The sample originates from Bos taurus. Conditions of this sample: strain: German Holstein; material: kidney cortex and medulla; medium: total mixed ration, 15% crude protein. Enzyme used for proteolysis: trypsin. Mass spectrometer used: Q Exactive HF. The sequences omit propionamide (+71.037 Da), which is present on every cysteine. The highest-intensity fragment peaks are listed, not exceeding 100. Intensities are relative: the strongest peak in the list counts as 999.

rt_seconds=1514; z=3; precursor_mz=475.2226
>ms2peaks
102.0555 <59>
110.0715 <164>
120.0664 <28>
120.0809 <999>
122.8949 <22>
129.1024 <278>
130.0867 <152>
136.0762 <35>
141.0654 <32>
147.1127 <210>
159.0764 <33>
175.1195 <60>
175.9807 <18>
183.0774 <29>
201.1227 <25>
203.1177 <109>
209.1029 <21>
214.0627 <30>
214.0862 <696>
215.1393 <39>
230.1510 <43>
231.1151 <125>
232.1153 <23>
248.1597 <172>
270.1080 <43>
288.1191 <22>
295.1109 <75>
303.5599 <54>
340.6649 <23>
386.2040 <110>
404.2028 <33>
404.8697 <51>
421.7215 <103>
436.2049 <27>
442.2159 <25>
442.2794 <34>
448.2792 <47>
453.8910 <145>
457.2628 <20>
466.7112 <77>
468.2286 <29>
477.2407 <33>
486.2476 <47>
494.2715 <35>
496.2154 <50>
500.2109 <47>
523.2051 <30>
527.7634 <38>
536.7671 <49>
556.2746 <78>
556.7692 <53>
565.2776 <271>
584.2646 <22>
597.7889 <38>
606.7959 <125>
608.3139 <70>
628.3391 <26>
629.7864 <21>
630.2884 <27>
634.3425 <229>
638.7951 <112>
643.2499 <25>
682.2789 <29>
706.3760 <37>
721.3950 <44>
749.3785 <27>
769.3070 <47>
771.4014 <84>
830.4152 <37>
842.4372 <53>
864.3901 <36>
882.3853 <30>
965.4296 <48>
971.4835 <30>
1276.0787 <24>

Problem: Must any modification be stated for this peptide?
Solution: Yes, the peptide carries oxidation on M2.

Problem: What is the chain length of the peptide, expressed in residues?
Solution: A total of 13 residues.

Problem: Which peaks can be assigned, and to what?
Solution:
y1+	147.1127
y2+	248.1597
y4+	448.2792
y6+	634.3425
y7+	771.4014
y7++	386.2040
y8+	842.4372
y8++	421.7215
y9+	971.4835
y9++	486.2476
y10++	536.7671
y11++	565.2776
y12++	638.7951
b2+	295.1109
y1-H2O+	129.1024
y1-NH3+	130.0867
y2-H2O+	230.1510
y9-H2O++	477.2407
y10-H2O++	527.7634
y11-H2O++	556.2746
y11-NH3++	556.7692
y12-CH4SO++	606.7959
y12-H2O++	629.7864
y12-NH3++	630.2884
b2-CH4SO+	231.1151
b10-H2O++	523.2051
precursor-CH4SO+++	453.8910
int(GT-H2O)	141.0654
int(GT)	159.0764
int(SI)	201.1227
int(AH)	209.1029
int(IT)	215.1393
int(GTE-H2O)	270.1080
int(GTE)	288.1191
imm E	102.0555
imm H	110.0715
imm F	120.0809

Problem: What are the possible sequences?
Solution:
1. FM[Oxidation]GTEAHGESITK (very strong)

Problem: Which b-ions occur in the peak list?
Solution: b2.